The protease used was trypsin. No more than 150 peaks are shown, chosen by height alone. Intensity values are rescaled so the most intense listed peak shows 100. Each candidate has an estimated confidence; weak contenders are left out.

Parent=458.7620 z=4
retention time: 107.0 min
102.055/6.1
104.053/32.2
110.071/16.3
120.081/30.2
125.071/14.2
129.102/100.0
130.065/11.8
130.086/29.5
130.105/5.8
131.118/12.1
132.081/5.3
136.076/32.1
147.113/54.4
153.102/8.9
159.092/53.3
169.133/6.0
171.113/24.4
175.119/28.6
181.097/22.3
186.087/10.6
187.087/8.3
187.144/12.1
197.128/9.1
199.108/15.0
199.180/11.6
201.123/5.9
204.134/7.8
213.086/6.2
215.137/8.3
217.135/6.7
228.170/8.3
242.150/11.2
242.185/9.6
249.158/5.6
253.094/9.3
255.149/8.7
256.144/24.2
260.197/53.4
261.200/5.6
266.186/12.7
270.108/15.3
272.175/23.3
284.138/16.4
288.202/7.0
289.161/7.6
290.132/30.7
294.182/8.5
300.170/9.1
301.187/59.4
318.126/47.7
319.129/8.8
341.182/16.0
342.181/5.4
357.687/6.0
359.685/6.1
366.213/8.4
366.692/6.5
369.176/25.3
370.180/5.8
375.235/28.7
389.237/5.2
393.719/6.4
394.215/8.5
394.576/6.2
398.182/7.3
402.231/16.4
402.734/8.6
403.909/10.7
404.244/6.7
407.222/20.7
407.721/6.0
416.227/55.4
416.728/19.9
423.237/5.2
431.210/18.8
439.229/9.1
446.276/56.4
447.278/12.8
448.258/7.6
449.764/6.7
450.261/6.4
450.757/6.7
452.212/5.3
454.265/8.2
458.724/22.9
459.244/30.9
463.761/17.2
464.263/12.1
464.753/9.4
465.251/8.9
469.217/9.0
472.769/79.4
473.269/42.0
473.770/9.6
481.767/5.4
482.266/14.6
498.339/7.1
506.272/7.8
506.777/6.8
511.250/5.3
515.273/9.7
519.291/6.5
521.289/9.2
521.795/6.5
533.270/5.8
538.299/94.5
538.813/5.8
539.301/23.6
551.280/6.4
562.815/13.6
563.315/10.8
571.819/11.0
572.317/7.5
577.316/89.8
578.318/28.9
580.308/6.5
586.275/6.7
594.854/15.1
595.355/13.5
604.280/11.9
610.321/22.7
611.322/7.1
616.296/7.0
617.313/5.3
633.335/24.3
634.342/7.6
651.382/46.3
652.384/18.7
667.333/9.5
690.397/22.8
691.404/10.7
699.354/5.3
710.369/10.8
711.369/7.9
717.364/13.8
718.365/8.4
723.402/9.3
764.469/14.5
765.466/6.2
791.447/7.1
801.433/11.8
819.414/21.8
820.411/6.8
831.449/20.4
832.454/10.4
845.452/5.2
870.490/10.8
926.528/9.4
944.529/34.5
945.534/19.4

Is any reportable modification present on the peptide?
No.

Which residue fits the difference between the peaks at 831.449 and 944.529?
Peak-to-peak difference 113.080; matches leucine or isoleucine (L/I), residue mass 113.084.

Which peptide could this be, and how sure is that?
1. VKHDHTLIPTIMWLK | very strong, 99%

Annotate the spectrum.
y1-H2O (129.102) | y4 (577.316) | b8^2 (472.769) | y3 (446.276) | b7^2 (416.227) | y1 (147.113) | y2 (260.197) | imm. W (159.092) | b8^2 isotope (473.269) | b8 (944.529) | imm. M (104.053) | y1-NH3 (130.086) | y4 isotope (578.318) | y5 (690.397) | b7-H2O^2 (407.222) | b7 (831.449) | b7^2 isotope (416.728) | b8 isotope (945.534) | internal IMW (431.210) | b8-H2O^2 (463.761) | imm. H (110.071) | b10-H2O^2 (562.815) | y3 isotope (447.278) | b8-H2O^2 isotope (464.263) | b10^2 (571.819) | b10-H2O^2 isotope (563.315) | y7-H2O (870.490) | y5 isotope (691.404) | b7 isotope (832.454) | b8^2 2nd isotope (473.770) | y2-H2O (242.185) | b8-H2O (926.528) | b2 (228.170) | y4^2 (289.161) | b10^2 isotope (572.317) | y6 (791.447) | b6^2 (359.685) | b7-H2O^2 isotope (407.721) | y1-H2O isotope (130.105) | y2 isotope (261.200) | b5 (617.313)

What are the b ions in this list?
b2, b5, b6, b7, b8 and b10.

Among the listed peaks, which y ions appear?
y1, y2, y3, y4, y5 and y6.

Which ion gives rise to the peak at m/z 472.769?
The m/z 472.769 peak is b8^2, meaning the first 8 residues (VKHDHTLI), charge 2+.